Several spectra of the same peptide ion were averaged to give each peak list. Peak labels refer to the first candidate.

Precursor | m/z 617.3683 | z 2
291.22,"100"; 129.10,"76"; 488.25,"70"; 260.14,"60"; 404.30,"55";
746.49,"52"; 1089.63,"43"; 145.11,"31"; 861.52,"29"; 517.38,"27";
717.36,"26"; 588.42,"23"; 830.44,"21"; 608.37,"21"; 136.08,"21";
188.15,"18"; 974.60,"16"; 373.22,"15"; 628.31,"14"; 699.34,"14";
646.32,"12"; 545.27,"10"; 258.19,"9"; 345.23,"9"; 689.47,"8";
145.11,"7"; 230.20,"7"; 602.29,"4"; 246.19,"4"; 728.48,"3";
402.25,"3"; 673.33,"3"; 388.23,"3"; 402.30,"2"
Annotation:
m/z 145.11: cleaved tag
m/z 260.14: b1
m/z 291.22: y1
m/z 373.22: b2
m/z 404.30: y2
m/z 488.25: b3
m/z 517.38: y3
m/z 545.27: b4
m/z 588.42: y4
m/z 608.37: precursor-H2O^2+
m/z 628.31: b5-H2O
m/z 646.32: b5
m/z 689.47: y5
m/z 699.34: b6-H2O
m/z 717.36: b6
m/z 728.48: y6-H2O
m/z 746.49: y6
m/z 830.44: b7
m/z 861.52: y7
m/z 974.60: y8
Top hit: [+144.1021]-DIDGTALLK[+144.1021]
Chance of being right: 0.99
Modified residues: an iTRAQ 4-plex tag on the N-terminus and an iTRAQ 4-plex tag on K9; Chemical formula: C49[13C]6H96N12[15N]2O17; Calculated monoisotopic mass: 1232.7220 Da; Share of listed intensity explained: 74%; Order not fixed by the main ion series: none

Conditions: The sample derives from Plasmodium falciparum. Fragmented by HCD.